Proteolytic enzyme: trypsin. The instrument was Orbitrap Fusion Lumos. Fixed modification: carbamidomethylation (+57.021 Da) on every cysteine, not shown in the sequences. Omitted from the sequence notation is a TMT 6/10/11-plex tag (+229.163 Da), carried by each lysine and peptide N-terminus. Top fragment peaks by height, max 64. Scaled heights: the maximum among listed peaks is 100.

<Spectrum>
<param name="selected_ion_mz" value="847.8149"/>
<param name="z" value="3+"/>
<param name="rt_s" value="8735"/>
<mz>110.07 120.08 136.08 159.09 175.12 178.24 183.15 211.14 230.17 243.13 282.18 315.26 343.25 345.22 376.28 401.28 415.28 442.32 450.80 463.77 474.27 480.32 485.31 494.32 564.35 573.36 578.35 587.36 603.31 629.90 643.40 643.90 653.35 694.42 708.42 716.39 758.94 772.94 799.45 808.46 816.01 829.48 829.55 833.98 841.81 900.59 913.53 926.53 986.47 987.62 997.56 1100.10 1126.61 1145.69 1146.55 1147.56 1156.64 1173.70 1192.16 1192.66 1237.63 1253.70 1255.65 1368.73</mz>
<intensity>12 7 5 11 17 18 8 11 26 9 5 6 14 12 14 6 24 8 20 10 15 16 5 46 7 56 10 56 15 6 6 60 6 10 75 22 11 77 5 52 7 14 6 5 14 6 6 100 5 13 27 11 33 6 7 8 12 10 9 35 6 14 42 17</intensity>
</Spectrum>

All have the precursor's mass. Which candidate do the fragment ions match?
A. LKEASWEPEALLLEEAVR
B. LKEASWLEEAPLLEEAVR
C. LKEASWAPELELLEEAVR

B fits best. Matched b and y fragment ions: 18 for A, 27 for B and 18 for C.

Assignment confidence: very high, 99%
Assignments:
926.53 y(8)
772.94 b(9)++
708.42 b(8)++
643.90 b(7)++
587.36 b(6)++
808.46 b(10)++
494.32 b(5)++
1255.65 y(11)
1126.61 y(10)
997.56 y(9)
230.17 intact tag
415.28 b(3)++
716.39 y(6)
450.80 b(4)++
1368.73 y(12)
175.12 y(1)
474.27 y(4)
603.31 y(5)
829.48 y(7)
841.81 precursor-H2O+++
343.25 b(1)
987.62 b(5)
345.22 y(3)
1100.10 y(17)++
211.14 internal PL
159.09 immonium W
463.77 y(8)++
1173.70 b(6)
578.35 b(6)-H2O++
243.13 internal LE
183.15 internal PL-CO
913.53 b(12)++
829.55 b(3)
1237.63 y(11)-H2O
315.26 a(1)
900.59 b(4)
653.35 internal PLLEEA
282.18 internal APL
799.45 b(10)-H2O++
485.31 b(5)-H2O++